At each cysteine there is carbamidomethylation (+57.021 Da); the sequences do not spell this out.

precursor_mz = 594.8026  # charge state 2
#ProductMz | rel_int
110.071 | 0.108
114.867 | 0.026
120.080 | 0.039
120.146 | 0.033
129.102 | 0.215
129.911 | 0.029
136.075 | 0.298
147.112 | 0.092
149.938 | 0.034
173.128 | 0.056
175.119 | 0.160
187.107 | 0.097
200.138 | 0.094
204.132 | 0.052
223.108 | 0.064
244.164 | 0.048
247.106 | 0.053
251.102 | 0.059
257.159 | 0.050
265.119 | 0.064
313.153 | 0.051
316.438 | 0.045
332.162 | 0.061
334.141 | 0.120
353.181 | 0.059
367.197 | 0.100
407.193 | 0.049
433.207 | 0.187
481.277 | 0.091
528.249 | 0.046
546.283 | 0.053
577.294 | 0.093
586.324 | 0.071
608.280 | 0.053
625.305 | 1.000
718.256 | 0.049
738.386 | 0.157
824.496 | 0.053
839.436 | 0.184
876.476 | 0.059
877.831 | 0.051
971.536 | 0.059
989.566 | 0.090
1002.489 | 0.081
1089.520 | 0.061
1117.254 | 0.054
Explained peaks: 175.12 y1+, 528.25 y4+, 625.31 y5+, 313.15 y5++, 738.39 y6+, 839.44 y7+, 1002.49 y8+, 1089.52 y9+, 187.11 b2+, 608.28 y5-NH3+, 332.16 b3-H2O+, 433.21 b4-H2O+, 546.28 b5-H2O+, 223.11 int(SY-CO), 247.11 int(YT-H2O), 251.10 int(SY), 265.12 int(YT), 110.07 imm. H, 136.08 imm. Y
Assignment: VSYTIPESHR
Estimated probability: 99%
Alternative assignments: none found
Mods: none | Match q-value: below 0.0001 | Protein: Membrane-associated phosphatidylinositol transfer protein 2 (PITPNM2, Q9BZ72) | Protein's organism: Homo sapiens | Neutral mass: 1187.591 Da | Residues whose order the peaks leave open: E7-H9

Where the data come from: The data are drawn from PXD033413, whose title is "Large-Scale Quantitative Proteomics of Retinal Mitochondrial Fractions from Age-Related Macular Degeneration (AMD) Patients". organism=Homo sapiens. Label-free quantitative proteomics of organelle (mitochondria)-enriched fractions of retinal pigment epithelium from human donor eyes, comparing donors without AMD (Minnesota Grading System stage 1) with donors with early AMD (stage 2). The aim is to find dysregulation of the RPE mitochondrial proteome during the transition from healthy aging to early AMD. Sample conditions: material: retinal pigment epithelium, organelle-enriched fraction; clinical group: early AMD (Minnesota Grading System stage 2). Proteins were proteolysed with trypsin. Spectra from Orbitrap Fusion Lumos.